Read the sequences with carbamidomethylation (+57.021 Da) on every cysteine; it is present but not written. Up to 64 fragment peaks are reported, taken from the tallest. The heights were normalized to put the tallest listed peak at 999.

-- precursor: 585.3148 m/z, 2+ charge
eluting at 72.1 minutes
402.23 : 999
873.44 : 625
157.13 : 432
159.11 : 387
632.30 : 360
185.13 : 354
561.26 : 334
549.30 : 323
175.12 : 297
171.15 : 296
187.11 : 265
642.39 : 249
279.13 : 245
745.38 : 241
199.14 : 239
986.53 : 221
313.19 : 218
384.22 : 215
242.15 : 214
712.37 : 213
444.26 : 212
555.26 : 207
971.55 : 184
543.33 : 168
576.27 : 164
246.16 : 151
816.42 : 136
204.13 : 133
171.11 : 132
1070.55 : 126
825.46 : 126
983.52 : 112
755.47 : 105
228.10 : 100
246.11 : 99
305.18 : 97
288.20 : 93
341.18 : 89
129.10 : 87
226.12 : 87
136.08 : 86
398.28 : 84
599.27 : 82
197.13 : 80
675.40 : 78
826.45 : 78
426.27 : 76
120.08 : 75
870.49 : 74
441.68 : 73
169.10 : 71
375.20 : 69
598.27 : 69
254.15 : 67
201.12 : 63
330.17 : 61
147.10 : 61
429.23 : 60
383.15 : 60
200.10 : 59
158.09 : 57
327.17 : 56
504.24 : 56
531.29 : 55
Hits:
1. VSGTLYFPTGK, probability 99%
Formula: C55H84N12O16
Monoisotopic mass: 1168.6128 Da
Intensity explained: 34%
Observed mass: 1168.615 Da
Ion assignments: 120.08 (immonium F), 129.10 (y1-H2O), 136.08 (immonium Y), 159.11 (a2), 169.10 (b2-H2O), 187.11 (b2), 204.13 (y2), 226.12 (b3-H2O), 228.10 (int. SGT-H2O), 246.11 (int. SGT), 305.18 (y3), 327.17 (b4-H2O), 384.22 (y4-H2O), 402.23 (y4), 531.29 (y5-H2O), 549.30 (y5), 712.37 (y6), 825.46 (y7), 983.52 (y9), 1070.55 (y10)
Further peaks fit a co-eluting peptide: VVTDIVVPATR, charge 2, m/z 585.35; its peaks: 175.12 (y1), 199.14 (b2), 444.26 (y4), 543.33 (y5), 642.39 (y6), 755.47 (y7), 971.55 (y9)

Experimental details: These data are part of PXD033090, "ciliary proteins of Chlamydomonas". The sample was obtained from Chlamydomonas reinhardtii. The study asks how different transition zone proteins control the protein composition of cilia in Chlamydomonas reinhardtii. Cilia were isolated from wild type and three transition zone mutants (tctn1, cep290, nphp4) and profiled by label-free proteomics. Sample conditions: strain: 21gr (CC-1690, mt+); genotype: wild type; material: cilia. The peptides result from digestion with trypsin. Instrument used: Q Exactive HF. Fragmentation used: HCD.